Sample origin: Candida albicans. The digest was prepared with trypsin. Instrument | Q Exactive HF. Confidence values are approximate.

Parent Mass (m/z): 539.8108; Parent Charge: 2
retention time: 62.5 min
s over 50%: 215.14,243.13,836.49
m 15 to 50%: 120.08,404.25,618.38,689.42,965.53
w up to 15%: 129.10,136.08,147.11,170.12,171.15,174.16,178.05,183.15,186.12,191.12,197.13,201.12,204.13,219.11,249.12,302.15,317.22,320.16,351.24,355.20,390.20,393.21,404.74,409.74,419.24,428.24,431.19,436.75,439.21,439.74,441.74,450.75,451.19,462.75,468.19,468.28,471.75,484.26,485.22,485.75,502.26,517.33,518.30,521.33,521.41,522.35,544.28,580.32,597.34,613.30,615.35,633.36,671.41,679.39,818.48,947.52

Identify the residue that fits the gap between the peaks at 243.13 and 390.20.
Observed 147.07, residue mass 147.07, matched to phenylalanine (F).

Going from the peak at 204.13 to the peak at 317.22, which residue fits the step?
The two peaks differ by 113.09; this matches leucine or isoleucine (L/I), residue mass 113.08.

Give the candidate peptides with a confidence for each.
- LEFATLSLGK [very high]

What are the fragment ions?
836.49 is y8+; 215.14 is a2+; 243.13 is b2+; 689.42 is y7+; 618.38 is y6+; 404.25 is y4+; 120.08 is imm(F); 965.53 is y9+; 129.10 is y1-H2O+; 317.22 is y3+; 204.13 is y2+; 517.33 is y5+; 191.12 is int(FA-CO); 818.48 is y8-H2O+; 390.20 is b3+; 409.74 is y8-H2O++; 320.16 is int(FAT); 947.52 is y9-H2O+; 219.11 is int(FA); 147.11 is y1+; 671.41 is y7-H2O+; 302.15 is int(FAT-H2O); 201.12 is int(LS); 186.12 is y2-H2O+; 544.28 is b5-H2O+

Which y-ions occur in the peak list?
y1, y2, y3, y4, y5, y6, y7, y8 and y9.